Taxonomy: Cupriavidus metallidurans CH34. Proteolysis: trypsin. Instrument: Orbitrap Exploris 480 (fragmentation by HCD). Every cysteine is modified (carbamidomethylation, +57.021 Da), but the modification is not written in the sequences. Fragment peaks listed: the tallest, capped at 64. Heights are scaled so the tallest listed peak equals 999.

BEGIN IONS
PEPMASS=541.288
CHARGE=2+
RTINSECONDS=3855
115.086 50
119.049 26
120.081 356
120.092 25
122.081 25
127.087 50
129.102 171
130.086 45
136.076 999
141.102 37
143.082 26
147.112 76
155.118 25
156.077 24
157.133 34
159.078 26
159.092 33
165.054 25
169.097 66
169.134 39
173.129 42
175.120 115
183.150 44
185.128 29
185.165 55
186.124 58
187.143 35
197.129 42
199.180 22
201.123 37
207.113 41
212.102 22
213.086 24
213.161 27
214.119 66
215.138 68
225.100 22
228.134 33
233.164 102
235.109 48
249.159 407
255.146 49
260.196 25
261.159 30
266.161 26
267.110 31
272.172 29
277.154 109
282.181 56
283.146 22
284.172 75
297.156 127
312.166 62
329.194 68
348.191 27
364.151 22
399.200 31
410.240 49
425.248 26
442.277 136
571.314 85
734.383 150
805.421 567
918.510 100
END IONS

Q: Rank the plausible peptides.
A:
1. YLAYELGPR - secure

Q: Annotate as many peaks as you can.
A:
m/z 136.076: imm(Y)
m/z 157.133: internal LA-CO
m/z 175.120: y1
m/z 185.128: internal LA
m/z 207.113: internal AY-CO
m/z 235.109: internal AY
m/z 249.159: a2
m/z 255.146: y2-NH3
m/z 272.172: y2
m/z 277.154: b2
m/z 312.166: y3-NH3
m/z 329.194: y3
m/z 348.191: b3
m/z 364.151: internal AYE
m/z 425.248: y4-NH3
m/z 442.277: y4
m/z 571.314: y5
m/z 734.383: y6
m/z 805.421: y7
m/z 918.510: y8

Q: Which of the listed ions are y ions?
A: y1, y2, y3, y4, y5, y6, y7 and y8.

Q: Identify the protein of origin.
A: Enoyl-[acyl-carrier-protein] reductase [NADH] (fabI, Q1LQX5), residues 176 to 184.

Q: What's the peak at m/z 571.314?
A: The identity of the m/z 571.314 peak is y5: the last 5 residues (ELGPR), charge 1+.